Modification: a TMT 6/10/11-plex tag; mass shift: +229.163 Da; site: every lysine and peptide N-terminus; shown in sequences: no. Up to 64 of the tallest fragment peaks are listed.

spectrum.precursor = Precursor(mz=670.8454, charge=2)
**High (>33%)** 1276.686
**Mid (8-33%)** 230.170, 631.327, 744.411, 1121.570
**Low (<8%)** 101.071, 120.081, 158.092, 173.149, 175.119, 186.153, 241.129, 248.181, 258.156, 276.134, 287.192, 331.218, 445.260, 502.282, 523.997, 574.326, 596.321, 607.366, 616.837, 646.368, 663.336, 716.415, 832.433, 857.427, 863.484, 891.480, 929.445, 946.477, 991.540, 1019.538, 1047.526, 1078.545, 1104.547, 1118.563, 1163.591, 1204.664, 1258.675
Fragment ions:
| m/z | ion |
|---|---|
| 175.12 | y1 +R |
| 331.22 | b1 +T |
| 445.26 | b2 +N |
| 502.28 | b3 +G |
| 631.33 | b4 +E |
| 744.41 | b5 +I |
| 891.48 | b6 +F |
| 1019.54 | b7 +Q |
| 158.09 | y1-NH3 |
| 258.16 | y2-CH4SO |
| 646.37 | y5-CH4SO |
| 832.43 | y7-CH4SO |
| 946.48 | y8-CH4SO |
| 716.42 | a5 |
| 863.48 | a6 |
| 991.54 | a7 |
| 101.07 | immonium Q |
| 120.08 | immonium F |
| 230.17 | cleaved tag |
Call: TNGEIFQM(ox)R
Confidence: almost certain, 99%
Formula: C54[13C]4H94N15[15N]O18S; Mass error: +0.4 ppm; Backbone bonds with an ion: 8 of 8; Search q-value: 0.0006; Protein match: Annexin A10 (ANXA10, A0A8C0RZ82); Precursor neutral mass: 1339.676 Da

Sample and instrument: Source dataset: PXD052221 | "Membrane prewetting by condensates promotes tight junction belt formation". This one is from Canis lupus familiaris. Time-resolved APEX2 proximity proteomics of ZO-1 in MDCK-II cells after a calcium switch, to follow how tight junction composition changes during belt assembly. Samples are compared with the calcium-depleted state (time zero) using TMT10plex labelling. Sample conditions: strain: MDCK-II. Proteolytic enzyme: trypsin. Acquisition instrument: Orbitrap Fusion Lumos.